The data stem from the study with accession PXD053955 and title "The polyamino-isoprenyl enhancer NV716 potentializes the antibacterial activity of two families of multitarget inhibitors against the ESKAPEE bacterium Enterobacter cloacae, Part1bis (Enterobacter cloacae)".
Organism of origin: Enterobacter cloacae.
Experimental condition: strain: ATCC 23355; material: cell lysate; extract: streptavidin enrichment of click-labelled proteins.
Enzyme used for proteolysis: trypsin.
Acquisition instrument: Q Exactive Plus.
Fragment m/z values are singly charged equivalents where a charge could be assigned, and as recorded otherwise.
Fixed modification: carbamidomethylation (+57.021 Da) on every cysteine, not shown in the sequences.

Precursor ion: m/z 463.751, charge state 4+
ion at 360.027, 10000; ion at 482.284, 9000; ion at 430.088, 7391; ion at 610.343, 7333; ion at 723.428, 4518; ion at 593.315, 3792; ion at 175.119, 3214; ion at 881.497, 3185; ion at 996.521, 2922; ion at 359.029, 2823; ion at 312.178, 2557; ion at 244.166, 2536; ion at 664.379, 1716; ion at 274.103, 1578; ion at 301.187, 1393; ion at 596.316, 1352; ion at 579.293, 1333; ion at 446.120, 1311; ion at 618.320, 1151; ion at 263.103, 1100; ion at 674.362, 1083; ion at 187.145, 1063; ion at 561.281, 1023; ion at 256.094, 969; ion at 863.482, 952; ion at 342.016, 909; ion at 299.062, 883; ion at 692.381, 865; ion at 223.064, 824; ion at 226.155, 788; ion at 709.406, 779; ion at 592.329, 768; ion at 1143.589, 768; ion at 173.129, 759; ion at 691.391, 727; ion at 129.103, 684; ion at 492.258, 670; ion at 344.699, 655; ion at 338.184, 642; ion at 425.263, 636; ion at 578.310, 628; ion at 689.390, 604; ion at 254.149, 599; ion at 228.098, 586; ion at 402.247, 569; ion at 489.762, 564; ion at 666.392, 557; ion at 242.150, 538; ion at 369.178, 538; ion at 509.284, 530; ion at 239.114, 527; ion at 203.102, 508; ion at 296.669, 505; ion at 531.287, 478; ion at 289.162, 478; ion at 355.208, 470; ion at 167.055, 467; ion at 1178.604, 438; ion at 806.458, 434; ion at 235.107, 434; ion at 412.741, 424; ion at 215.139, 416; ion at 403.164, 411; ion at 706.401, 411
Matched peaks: 173.129 a2, 175.119 y1, 187.145 int. TL-CO, 215.139 int. TL, 235.107 int. FD-CO, 239.114 int. TH, 242.150 int. LQ, 256.094 int. DGT-H2O, 263.103 int. FD, 274.103 int. DGT, 312.178 y2, 338.184 b3, 355.208 b6^2, 412.741 y7^2, 425.263 y3, 482.284 y4, 489.762 y9-H2O^2, 492.258 b4-NH3, 509.284 b4, 578.310 b5-H2O, 579.293 b5-NH3, 593.315 y5-NH3, 596.316 b5, 610.343 y5, 691.391 b6-H2O, 706.401 y6-NH3, 709.406 b6, 723.428 y6, 806.458 y7-H2O, 863.482 y8-H2O, 881.497 y8, 996.521 y9, 1143.589 y10
Hits: {"VTHK(carb)SLFDGTLQGIHR": 0.85}
Modifications: carbamylation on K4
Elemental formula: C81H130N26O24
Calculated monoisotopic mass: 1850.9751 Da
Cleavages seen: 13 of 15
Order taken from the database: V1-H3